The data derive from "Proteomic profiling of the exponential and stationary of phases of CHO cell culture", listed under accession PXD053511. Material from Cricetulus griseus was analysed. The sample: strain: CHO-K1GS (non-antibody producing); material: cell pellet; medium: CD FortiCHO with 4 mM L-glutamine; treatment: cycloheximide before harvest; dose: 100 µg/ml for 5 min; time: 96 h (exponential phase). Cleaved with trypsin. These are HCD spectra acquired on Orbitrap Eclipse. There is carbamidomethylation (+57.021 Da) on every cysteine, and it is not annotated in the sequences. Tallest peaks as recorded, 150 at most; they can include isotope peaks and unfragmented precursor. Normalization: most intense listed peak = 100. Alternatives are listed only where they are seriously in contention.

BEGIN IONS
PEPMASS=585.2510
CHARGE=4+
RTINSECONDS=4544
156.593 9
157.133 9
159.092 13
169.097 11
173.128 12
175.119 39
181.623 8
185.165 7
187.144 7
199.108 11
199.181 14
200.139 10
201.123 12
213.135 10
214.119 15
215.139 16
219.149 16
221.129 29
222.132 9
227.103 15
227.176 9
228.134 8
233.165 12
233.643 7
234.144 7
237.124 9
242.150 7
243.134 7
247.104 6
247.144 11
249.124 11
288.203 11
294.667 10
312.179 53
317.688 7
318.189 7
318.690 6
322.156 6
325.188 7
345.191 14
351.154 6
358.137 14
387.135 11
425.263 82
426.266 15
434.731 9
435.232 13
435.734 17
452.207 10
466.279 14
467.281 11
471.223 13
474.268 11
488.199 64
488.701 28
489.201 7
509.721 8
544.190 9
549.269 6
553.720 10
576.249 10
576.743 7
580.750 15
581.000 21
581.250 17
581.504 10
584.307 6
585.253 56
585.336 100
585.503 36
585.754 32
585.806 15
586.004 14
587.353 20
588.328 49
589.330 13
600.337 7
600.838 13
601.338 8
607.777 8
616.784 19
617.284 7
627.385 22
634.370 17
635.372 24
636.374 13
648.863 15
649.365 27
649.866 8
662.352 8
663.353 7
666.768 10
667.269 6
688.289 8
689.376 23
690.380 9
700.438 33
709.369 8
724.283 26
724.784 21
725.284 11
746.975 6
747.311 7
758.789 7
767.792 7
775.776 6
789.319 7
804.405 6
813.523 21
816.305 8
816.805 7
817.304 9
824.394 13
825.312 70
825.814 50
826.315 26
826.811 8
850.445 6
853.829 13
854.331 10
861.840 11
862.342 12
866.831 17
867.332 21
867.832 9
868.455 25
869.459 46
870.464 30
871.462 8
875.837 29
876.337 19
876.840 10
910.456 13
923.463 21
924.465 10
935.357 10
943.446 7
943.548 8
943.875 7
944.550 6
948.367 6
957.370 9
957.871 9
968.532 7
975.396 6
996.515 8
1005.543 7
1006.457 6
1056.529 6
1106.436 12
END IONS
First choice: ELEECQRNHEGDEDDGHIR
Probability: 90%
Alternative assignments: n/a
Elemental formula: C91H140N32O39S; Calculated mass: 2336.9676 Da; Intensity explained: 18%; Bond coverage: 4 of 18; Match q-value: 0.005; Precursor neutral mass: 2336.975 Da
Explained peaks: 175.119 = y1 | 213.135 = y3++ | 215.139 = a2 | 243.134 = b2 | 288.203 = y2 | 425.263 = y3 | 426.266 = y3 13C | 580.750 = prec-H2O++++ | 581.000 = prec-H2O++++ 13C | 581.250 = prec-H2O++++ 13C2 | 581.504 = prec-H2O++++ 13C3 | 585.253 = prec++++ | 585.503 = prec++++ 13C | 585.754 = prec++++ 13C2 | 586.004 = prec++++ 13C3 | 688.289 = y12-H2O++ | 948.367 = b16-H2O++ | 957.370 = b16++ | 957.871 = b16++ 13C | 975.396 = y16-NH3++